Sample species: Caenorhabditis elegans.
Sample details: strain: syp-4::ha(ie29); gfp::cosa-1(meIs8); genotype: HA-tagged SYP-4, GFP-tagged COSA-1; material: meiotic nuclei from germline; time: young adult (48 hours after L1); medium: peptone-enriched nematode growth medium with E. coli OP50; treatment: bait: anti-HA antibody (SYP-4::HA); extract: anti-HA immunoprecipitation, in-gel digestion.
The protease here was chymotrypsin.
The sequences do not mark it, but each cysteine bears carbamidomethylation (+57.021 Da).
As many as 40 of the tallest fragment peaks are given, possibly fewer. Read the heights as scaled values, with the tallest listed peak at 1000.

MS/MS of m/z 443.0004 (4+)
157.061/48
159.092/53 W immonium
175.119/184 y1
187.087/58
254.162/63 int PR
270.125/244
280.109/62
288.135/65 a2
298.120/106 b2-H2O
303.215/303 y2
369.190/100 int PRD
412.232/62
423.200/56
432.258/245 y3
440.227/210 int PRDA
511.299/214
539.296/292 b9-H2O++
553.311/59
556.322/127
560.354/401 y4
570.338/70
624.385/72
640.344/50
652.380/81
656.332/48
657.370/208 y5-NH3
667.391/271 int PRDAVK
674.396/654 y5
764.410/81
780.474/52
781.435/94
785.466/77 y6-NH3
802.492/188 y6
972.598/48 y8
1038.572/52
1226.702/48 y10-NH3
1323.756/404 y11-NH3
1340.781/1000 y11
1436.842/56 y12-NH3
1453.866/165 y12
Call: EWIPRDAVKNKEKR
Reliability: firm
Molecular formula: C78H129N25O22; Error: -1.1 ppm; Matched intensity: 77%; Protein: Translocon-associated protein subunit alpha (trap-1, Q95XT5); Peptide ends: one end was not made by the enzyme; Order not shown by the fragments: E1-W2, P4-D6, A7-V8